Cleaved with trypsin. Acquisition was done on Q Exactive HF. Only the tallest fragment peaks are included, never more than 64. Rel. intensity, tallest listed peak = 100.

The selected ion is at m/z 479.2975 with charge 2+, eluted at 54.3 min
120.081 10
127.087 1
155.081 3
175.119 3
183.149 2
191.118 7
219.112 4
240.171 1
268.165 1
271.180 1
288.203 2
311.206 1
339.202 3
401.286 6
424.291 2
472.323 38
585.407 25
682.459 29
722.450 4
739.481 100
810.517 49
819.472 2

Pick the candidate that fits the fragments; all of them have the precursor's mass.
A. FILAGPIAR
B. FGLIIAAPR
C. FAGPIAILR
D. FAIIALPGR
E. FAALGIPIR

FAGPIAILR, listed as C. Matches (b and y ions) = 2 for A, 2 for B, 9 for C, 4 for D and 5 for E.

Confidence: 0.99
Assigned peaks: 739.481 [y7] | 810.517 [y8] | 472.323 [y4] | 682.459 [y6] | 585.407 [y5] | 120.081 [immonium F] | 191.118 [a2] | 401.286 [y3] | 722.450 [y7-NH3] | 219.112 [b2] | 339.202 [internal-AGPI] | 155.081 [internal-GP] | 175.119 [y1] | 288.203 [y2] | 127.087 [internal-GP-CO] | 271.180 [y2-NH3] | 268.165 [internal-GPI]